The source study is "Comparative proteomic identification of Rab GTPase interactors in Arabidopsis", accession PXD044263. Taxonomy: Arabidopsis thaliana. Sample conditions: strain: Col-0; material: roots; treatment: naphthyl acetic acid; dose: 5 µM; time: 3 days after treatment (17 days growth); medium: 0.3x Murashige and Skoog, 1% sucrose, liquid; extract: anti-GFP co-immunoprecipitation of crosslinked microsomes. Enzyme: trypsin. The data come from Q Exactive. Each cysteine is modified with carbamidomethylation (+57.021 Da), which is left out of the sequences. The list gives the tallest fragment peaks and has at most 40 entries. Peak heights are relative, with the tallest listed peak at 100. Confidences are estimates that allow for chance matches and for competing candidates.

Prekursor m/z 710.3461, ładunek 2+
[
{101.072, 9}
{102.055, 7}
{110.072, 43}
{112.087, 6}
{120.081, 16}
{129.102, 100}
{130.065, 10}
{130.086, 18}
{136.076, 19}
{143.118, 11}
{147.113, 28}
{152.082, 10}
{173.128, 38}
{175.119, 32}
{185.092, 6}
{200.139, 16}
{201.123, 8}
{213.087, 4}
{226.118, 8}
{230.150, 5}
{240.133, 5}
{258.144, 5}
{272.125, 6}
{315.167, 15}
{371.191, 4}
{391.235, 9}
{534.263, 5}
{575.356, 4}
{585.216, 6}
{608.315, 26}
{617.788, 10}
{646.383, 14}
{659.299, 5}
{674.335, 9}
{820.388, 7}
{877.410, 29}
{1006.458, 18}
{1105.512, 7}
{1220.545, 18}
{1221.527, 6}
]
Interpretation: AKDVEGPDGFQTR, probability 99%
Modified residues: none; Calculated monoisotopic mass: 1418.6790 Da; Share of listed intensity explained: 35%; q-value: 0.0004; Protein match: Aquaporin PIP2-3 (PIP2-3, P30302); Location: 2-14; Neutral mass: 1418.678 Da; Residues whose order the peaks leave open: A1-K2, P7-D8, G9-T12
Peak identities: 101.072 (Imm-Q) | 102.055 (Imm-E) | 112.087 (Imm-R-NH3) | 120.081 (Imm-F) | 175.119 (y1) | 200.139 (b2) | 315.167 (b3) | 534.263 (y4-NH3) | 608.315 (y5) | 820.388 (y7) | 877.410 (y8) | 1006.458 (y9) | 1105.512 (y10) | 1220.545 (y11)